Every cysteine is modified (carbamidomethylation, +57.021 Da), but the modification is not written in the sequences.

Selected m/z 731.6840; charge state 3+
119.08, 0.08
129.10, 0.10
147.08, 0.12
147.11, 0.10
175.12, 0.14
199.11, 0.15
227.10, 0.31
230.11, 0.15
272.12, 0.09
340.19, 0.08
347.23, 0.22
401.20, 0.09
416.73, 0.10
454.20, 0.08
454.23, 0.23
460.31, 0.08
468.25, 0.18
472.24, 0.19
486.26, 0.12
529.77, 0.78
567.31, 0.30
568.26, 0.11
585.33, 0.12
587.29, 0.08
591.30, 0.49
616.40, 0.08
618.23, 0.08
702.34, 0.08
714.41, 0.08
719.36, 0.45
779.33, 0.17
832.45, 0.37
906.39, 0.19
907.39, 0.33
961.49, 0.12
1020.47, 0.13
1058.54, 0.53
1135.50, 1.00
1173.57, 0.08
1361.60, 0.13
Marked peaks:
ion	m/z
y1+ +R	175.12
y5+	591.30
y6+ +Q	719.36
y7+ +L	832.45
y7++	416.73
y8+ +E	961.49
y9+ +P	1058.54
y9++	529.77
y10+ +D	1173.57
y10++	587.29
b2+ +TQ	230.11
b6+	779.33
b7+ +Q	907.39
b7++	454.20
b8+ +L	1020.47
b9+ +D	1135.50
b9++	568.26
b11+ +PE	1361.60
y6-NH3+	702.34
y8-H2O++	472.24
int(PE-CO)	199.11
int(PE)	227.10
int(PEL)	340.19
int(QLDP)	454.23
int(PELQ)	468.25
Proposed sequence: TQYRDDQLDPELQGACKR
Confidence: 99%
Modified residues: only the fixed ones
Chemical formula: C90H145N29O33S
Matched intensity: 77%
Cleavages seen: 10 of 17
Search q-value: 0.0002
Protein: Golgi apparatus protein 1-like isoform X1 (LOC116292546, A0A6P8HIS0)
Neutral mass: 2192.030 Da
Order not shown by the fragments: T1-Q2, Y3-D6, G14-K17

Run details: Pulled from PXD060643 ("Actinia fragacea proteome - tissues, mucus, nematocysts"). Organism of origin: Actinia fragacea. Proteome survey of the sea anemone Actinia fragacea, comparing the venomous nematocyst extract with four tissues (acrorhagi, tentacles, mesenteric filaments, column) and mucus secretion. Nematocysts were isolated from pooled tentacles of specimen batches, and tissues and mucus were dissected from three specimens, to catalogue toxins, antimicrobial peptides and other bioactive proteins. Experimental condition: extract: SDT buffer protein extract, trypsin digest. Cleaved with trypsin. These are HCD spectra acquired on Q Exactive HF.